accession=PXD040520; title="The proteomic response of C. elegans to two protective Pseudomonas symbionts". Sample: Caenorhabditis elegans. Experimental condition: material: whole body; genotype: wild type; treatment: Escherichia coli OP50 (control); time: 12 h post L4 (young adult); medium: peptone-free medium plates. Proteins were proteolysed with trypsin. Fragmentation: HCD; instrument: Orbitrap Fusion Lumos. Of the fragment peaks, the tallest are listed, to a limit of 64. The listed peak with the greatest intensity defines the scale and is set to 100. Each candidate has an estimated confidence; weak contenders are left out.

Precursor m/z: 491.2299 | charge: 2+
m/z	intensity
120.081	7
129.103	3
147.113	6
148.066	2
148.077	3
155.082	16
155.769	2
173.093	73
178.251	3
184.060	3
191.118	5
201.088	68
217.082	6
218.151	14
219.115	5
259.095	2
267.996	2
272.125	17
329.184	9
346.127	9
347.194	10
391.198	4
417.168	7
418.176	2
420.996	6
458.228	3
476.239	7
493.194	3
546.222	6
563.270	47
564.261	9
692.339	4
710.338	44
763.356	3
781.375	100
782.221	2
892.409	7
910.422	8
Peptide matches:
1) AEAFSEEAK 0.99
PTMs: none; Molecular formula: C42H64N10O17; Precursor mass error: +0.2 ppm; Backbone bonds with an ion: 8 of 8; From protein: Staphylococcal nuclease domain-containing protein 1 (tsn-1, Q19328); Protein's organism: Caenorhabditis elegans
Ions assigned:
147.113	y1 +K
218.151	y2 +A
347.194	y3 +E
476.239	y4 +E
563.270	y5 +S
710.338	y6 +F
781.375	y7 +A
910.422	y8 +E
201.088	b2 +AE
272.125	b3 +A
129.103	y1-H2O
329.184	y3-H2O
458.228	y4-H2O
892.409	y8-H2O
173.093	a2
191.118	internal AF-CO
217.082	internal SE
219.115	internal AF
259.095	internal EE
346.127	internal SEE
493.194	internal FSEE
120.081	imm. F